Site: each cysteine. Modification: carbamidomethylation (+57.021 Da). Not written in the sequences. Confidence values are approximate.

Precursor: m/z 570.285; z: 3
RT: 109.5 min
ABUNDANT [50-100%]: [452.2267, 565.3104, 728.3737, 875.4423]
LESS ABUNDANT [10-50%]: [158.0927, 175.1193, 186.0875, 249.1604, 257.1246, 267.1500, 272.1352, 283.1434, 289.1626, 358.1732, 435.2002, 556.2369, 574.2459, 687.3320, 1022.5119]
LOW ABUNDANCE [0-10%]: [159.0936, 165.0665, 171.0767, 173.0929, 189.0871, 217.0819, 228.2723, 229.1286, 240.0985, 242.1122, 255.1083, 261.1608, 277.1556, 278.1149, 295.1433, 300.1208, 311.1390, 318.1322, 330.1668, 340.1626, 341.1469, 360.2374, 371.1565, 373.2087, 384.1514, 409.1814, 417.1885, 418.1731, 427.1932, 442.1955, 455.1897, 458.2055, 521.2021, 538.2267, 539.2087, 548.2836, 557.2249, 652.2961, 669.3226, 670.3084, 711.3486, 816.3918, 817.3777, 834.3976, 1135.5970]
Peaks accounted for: a2 at 158.0927, int(TS-H2O) at 171.0767, int(AT) at 173.0929, y1 at 175.1193, b2 at 186.0875, int(TS) at 189.0871, int(SE) at 217.0819, a3 at 229.1286, b3-NH3 at 240.0985, int(YI-CO) at 249.1604, b3 at 257.1246, int(IF) at 261.1608, int(FF-CO) at 267.1500, y2-NH3 at 272.1352, int(YI) at 277.1556, int(YN) at 278.1149, int(FY-CO) at 283.1434, y2 at 289.1626, int(FF) at 295.1433, int(TSE-H2O) at 300.1208, int(FY) at 311.1390, int(TSE) at 318.1322, int(SEI) at 330.1668, b4-H2O at 340.1626, b4-NH3 at 341.1469, b4 at 358.1732, b5-H2O at 427.1932, y3-NH3 at 435.2002, y3 at 452.2267, int(FFY) at 458.2055, y4-NH3 at 548.2836, b6-H2O at 556.2369, b6-NH3 at 557.2249, y4 at 565.3104, b6 at 574.2459, b7-H2O at 669.3226, b7-NH3 at 670.3084, b7 at 687.3320, y5-NH3 at 711.3486, y5 at 728.3737, b8-H2O at 816.3918, b8-NH3 at 817.3777, b8 at 834.3976, y6 at 875.4423, y7 at 1022.5119, y8 at 1135.5970
Sequence: NAATSEIFFYIYNR
Probability: 0.99
Runners-up: none
Formula: C80H113N19O23; Theoretical neutral mass: 1707.8257 Da; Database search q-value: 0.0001; Source protein: 30K protein 24 (101735775, H9B457); Position in protein: 190-203; Taxon: Bombyx mori; Neutral mass: 1707.833 Da

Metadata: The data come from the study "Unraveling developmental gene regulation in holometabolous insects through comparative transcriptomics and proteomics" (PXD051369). This sample is of Bombyx mori origin. The sample: material: whole animal; time: egg, freshly laid (white); stage: egg. The proteins were cleaved with trypsin. For these measurements the instrument was Orbitrap Exploris 480 and fragmentation was done by HCD.